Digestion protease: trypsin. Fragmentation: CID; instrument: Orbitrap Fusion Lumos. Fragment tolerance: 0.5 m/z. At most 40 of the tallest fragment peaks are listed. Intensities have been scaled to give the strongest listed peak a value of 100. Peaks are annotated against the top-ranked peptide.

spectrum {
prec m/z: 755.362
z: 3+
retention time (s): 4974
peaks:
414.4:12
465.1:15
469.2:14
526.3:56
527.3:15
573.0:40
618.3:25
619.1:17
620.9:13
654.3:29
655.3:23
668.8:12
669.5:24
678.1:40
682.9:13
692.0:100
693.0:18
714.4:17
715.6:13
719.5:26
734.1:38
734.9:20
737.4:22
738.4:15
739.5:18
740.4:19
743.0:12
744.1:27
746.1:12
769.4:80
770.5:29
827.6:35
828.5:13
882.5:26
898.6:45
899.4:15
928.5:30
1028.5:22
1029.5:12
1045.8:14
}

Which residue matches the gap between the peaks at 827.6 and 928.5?
Spacing 100.9 -> threonine (T), residue mass 101.0.

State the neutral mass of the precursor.
The m/z less the proton mass (1.00728), all multiplied by 3, is 2263.064 Da.

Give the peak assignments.
y3 +FM[Oxidation]R at 469.2, y4 +G at 526.3, y5 +Q at 654.3, y6 +D at 769.4, y7 +I at 882.5, y10++ +C[Carbamidomethyl]M[Oxidation]F at 668.8, y11++ +T at 719.5, b2 +[TMT6plex]-AI at 414.4, b5 +GDQ at 714.4, b6 +L at 827.6, b7 +T at 928.5, b9++ +C[Carbamidomethyl]M[Oxidation] at 618.3, b10++ +F at 692.0, b14++ at 898.6, b16++ +FM[Oxidation] at 1045.8, b10-H2O++ at 682.9, b11-H2O++ at 739.5, y4 iso1 at 527.3, y6 iso1 at 770.5, b6 iso1 at 828.5

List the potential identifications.
[TMT6plex]-AIGDQLTC[Carbamidomethyl]M[Oxidation]FIDQGFM[Oxidation]R [high, 99%]

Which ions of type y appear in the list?
y3, y4, y5, y6, y7, y10 and y11.